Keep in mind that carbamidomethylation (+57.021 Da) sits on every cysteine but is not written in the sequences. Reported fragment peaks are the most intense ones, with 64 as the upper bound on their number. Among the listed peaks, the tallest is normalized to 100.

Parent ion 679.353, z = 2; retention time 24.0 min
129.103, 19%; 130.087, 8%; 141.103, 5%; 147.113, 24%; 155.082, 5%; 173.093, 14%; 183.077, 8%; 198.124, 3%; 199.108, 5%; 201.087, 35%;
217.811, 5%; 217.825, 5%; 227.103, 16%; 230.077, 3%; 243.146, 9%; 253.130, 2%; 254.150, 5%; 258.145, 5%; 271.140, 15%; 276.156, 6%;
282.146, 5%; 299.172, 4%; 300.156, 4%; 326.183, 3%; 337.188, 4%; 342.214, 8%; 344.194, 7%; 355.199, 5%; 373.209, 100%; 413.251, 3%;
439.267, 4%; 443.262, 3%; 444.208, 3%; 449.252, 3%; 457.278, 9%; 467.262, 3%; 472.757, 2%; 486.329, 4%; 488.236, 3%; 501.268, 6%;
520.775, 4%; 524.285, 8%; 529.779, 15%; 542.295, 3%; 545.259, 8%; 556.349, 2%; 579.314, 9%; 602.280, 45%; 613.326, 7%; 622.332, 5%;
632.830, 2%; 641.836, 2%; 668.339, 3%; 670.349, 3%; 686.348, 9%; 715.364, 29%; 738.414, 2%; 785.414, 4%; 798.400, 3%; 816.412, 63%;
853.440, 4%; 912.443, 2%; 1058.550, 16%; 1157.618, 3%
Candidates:
1. EAVK(+114.04)TLGGDPEK: high, 99%
Modified residues: a diglycine remnant of ubiquitin on K4
Calculated monoisotopic mass: 1356.6885 Da
Intensity explained: 81%
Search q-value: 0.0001
From protein: Iron-responsive element-binding protein 2 (IREB2, P48200)
Protein positions: 104-115
Species: Homo sapiens
Residues the ladder does not order: E1-A2
Labelled peaks:
  129.10 y1-H2O
  130.09 y1-NH3
  147.11 y1
  173.09 a2
  183.08 b2-H2O
  199.11 internal PE-CO
  201.09 b2
  227.10 internal PE
  230.08 internal GGD
  258.15 y2-H2O
  276.16 y2
  282.15 b3-H2O
  300.16 b3
  326.18 internal K(+114.04)T-H2O
  342.21 internal VK(+114.04)
  344.19 internal K(+114.04)T
  355.20 y3-H2O
  373.21 y3
  413.25 internal AVK(+114.04)
  439.27 internal K(+114.04)TL-H2O
  443.26 internal VK(+114.04)T
  457.28 internal K(+114.04)TL
  488.24 y4
  520.78 y9-H2O++
  524.29 b4-H2O
  529.78 y9++
  542.30 b4
  545.26 y5
  556.35 internal VK(+114.04)TL
  579.31 y10++
  602.28 y6
  670.35 prec-H2O++
  715.36 y7
  738.41 b6-H2O
  798.40 y8-H2O
  816.41 y8
  853.44 b8-NH3
  1058.55 y9
  1157.62 y10

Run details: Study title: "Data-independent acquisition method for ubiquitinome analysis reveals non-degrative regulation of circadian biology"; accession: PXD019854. The sample was sourced from Homo sapiens. Sample details: strain: U2OS; material: cells; treatment: MG132 (proteasome inhibitor); dose: 10 µM; time: 4 h; medium: DMEM with 10% fetal bovine serum; extract: diGly (K-ε-GG) antibody enrichment; fraction: pool P2. Peptides were generated by digestion with trypsin. Note that the data were acquired on Q Exactive with HCD fragmentation.